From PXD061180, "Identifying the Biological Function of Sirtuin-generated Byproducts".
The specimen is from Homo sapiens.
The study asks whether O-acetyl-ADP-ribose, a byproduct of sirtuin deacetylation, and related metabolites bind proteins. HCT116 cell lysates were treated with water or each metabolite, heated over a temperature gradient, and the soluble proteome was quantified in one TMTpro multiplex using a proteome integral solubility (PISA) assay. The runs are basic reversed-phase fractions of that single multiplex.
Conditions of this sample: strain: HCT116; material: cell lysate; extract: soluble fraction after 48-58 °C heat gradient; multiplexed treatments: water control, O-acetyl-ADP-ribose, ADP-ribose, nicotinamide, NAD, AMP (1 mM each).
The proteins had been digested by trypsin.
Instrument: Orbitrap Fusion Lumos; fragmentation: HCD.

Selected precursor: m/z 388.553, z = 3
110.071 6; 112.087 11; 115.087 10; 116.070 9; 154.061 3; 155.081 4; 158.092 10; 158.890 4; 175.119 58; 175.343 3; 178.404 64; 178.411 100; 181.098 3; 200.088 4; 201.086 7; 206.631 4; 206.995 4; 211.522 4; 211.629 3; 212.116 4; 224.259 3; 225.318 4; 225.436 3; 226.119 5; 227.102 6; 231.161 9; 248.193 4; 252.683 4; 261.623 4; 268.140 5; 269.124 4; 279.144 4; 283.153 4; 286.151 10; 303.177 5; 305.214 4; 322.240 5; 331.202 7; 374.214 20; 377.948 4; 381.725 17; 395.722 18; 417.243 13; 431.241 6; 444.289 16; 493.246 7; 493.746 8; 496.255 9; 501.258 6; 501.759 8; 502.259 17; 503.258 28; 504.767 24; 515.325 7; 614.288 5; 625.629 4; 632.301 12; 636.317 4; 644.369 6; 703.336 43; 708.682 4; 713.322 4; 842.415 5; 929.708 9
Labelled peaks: 175.119 is y1, 703.336 is y6, 503.258 is y4, 374.214 is y3, 395.722 is b4 2+, 632.301 is y5, 112.087 is imm(R-NH3), 158.092 is y1-NH3, 286.151 is y2-NH3, 231.161 is b1 2+, 331.202 is b3 2+, 515.325 is b2-NH3, 431.241 is b5 2+, 644.369 is b3-NH3, 303.177 is y2, 614.288 is y5-H2O, 305.214 is tag ion
Best hit: [+304.2071]-RAEEAQR (99%)
Theoretical neutral mass: 1162.6379 Da; Matched intensity: 37%; Backbone bonds with an ion: 6 of 6; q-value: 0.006; Protein: Drebrin-like protein (DBNL, Q9UJU6); Residues: 197-203; Species: Homo sapiens; Measured neutral mass: 1162.637 Da; Order taken from the database: none